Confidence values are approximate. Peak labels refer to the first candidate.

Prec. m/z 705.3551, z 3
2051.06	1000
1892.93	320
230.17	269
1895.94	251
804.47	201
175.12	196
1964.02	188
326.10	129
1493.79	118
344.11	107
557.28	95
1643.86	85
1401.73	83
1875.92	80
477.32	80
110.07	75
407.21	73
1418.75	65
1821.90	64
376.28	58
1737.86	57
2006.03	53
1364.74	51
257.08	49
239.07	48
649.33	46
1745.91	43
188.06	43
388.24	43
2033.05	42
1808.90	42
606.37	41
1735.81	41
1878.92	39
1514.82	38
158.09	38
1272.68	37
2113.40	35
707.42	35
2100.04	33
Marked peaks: 175.12 is y1, 407.21 is y3, 649.33 is y5, 1364.74 is y9, 1493.79 is y10, 1737.86 is y12, 1808.90 is b11, 158.09 is y1-NH3, 557.28 is b3-CH4SO, 1272.68 is b7-CH4SO, 1401.73 is b8-CH4SO, 1514.82 is b9-CH4SO, 1643.86 is b10-CH4SO, 230.17 is whole tag
Candidate: [TMT6plex]-M[Oxidation]EDETQK[TMT6plex]ELETMR
Certainty: fairly confident
Chemical formula: C81[13C]8H150N20[15N]2O32S2
Explained intensity: 28%
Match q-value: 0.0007
Protein match: Phosphatidylinositol transfer protein beta isoform (PITPNB, P48739)
Residues: 246-258
Neutral mass: 2113.043 Da

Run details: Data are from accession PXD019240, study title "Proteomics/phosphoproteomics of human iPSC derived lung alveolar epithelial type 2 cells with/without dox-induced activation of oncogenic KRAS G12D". Sample: Homo sapiens. Experimental condition: strain: iPSC line with NKX2-1 GFP and SFTPC tdTomato reporters; material: iPSC-derived alveolar epithelial type 2 cells; genotype: doxycycline-inducible KRAS G12D in AAVS1; extract: whole proteome; tmt mix: doxycycline vs vehicle. Proteins were cut into peptides with trypsin. Acquisition instrument: Q Exactive HF-X. Fragment peaks have been charge-reduced to 1+ wherever their charge could be determined.